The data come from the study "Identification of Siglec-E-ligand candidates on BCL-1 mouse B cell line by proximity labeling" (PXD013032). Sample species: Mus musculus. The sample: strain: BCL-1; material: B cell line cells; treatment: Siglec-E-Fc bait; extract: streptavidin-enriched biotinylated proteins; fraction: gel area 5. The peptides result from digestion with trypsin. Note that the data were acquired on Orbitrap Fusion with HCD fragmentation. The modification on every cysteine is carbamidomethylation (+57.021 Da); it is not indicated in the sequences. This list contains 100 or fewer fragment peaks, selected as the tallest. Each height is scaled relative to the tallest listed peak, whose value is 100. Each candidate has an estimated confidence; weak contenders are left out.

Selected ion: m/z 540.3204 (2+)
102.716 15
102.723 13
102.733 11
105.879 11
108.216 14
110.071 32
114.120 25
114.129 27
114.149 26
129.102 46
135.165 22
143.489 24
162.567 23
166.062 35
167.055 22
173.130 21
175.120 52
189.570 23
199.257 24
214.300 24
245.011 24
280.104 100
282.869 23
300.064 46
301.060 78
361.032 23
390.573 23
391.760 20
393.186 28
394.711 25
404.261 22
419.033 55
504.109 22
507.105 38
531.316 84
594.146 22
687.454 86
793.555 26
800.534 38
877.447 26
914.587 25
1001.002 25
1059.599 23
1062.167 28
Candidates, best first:
1. [Formyl]-HNLGILTKR, 0.45
2. [Formyl]-HNLGLLTKR, 0.45
These differ only by I and L, which have the same mass.
Measured neutral mass: 1078.626 Da
Peak assignments (first sequence): b2 280.104, y6 687.454, parent-H2O++ 531.316, y1 175.120, y7 800.534, b1 166.062, imm(H) 110.071, b3 393.186, y8 914.587, y3 404.261, y7-H2O++ 391.760